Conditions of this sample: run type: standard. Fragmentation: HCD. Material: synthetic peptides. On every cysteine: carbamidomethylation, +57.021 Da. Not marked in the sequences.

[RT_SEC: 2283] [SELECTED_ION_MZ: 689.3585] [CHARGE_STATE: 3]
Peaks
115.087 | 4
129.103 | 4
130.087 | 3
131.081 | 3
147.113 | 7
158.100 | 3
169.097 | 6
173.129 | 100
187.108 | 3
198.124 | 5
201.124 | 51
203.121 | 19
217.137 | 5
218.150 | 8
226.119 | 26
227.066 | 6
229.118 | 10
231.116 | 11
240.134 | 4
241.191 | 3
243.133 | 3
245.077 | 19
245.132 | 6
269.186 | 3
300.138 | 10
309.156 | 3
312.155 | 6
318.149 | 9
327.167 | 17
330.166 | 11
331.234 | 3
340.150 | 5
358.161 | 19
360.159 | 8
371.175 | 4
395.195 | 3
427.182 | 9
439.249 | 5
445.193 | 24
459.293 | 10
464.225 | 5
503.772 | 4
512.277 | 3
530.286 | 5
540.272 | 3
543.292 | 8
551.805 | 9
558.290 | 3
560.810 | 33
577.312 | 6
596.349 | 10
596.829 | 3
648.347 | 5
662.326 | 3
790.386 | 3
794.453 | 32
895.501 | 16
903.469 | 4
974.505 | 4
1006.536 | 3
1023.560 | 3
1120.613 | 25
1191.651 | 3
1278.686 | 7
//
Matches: {"SLEDIMVSAPQTPTHGALAK": "99%"}
Molecular formula: C89H148N24O30S; Theoretical neutral mass: 2065.0514 Da; Precursor mass error: +1.1 ppm; Matched intensity: 90%; Neutral mass: 2065.054 Da; Order taken from the database: S1-L2, I5-V7, P13-T14, G16-A17
Identified fragments: 147.113 is y1; 218.150 is y2; 331.234 is y3; 459.293 is y5; 596.349 is y6; 794.453 is y8; 895.501 is y9; 1023.560 is y10; 1120.613 is y11; 560.810 is y11++; 1191.651 is y12; 1278.686 is y13; 201.124 is b2; 330.166 is b3; 445.193 is b4; 129.103 is y1-H2O; 130.087 is y1-NH3; 439.249 is y9-H2O++; 1006.536 is y10-NH3; 503.772 is y10-NH3++; 551.805 is y11-H2O++; 312.155 is b3-H2O; 427.182 is b4-H2O; 540.272 is b5-H2O; 173.129 is a2; 169.097 is int AP; 187.108 is int VS; 198.124 is int PQ-CO; 203.121 is int MV-CO; 217.137 is int IM-CO; 226.119 is int PQ; 227.066 is int ED-H2O; 229.118 is int DI; 231.116 is int MV; 243.133 is int LE; 245.077 is int ED; 245.132 is int IM; 300.138 is int MVS-H2O; 309.156 is int PQT-H2O; 318.149 is int MVS; 327.167 is int PQT; 340.150 is int LED-H2O; 358.161 is int LED; 360.159 is int DIM; 464.225 is int PTHGA; 577.312 is int PTHGAL; 662.326 is int PQTPTH